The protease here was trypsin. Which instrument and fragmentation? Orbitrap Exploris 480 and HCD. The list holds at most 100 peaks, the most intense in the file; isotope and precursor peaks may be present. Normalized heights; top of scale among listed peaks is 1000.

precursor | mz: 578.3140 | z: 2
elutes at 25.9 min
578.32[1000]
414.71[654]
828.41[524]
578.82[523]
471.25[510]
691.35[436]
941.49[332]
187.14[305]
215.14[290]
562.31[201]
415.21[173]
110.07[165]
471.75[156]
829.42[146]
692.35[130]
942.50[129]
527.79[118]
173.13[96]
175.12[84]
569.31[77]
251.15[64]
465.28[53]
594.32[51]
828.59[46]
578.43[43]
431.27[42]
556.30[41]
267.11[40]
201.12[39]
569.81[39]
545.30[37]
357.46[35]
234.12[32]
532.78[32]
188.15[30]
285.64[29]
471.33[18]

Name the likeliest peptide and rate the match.
TLLHEMQKR, 90%

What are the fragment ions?
y1 = 175.12; y3 = 431.27; y4 = 562.31; y5 = 691.35; y6 = 828.41; y6^2 = 414.71; y7 = 941.49; y7^2 = 471.25; y8^2 = 527.79; b2 = 215.14; b4 = 465.28; b5 = 594.32; a2 = 187.14; p-H2O^2 = 569.31; p^2 = 578.32; internal-LH = 251.15; internal-HE = 267.11; immonium H = 110.07; a2+i = 188.15; y6^2+i = 415.21; y7^2+i = 471.75; p-H2O^2+i = 569.81; p^2+i = 578.82; y6+i = 829.42; y7+i = 942.50

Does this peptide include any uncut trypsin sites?
1 left uncut: after K8.

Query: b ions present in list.
b2, b4 and b5.

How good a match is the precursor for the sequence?
The theoretical m/z is 578.3188, which gives an error of -8.3 ppm.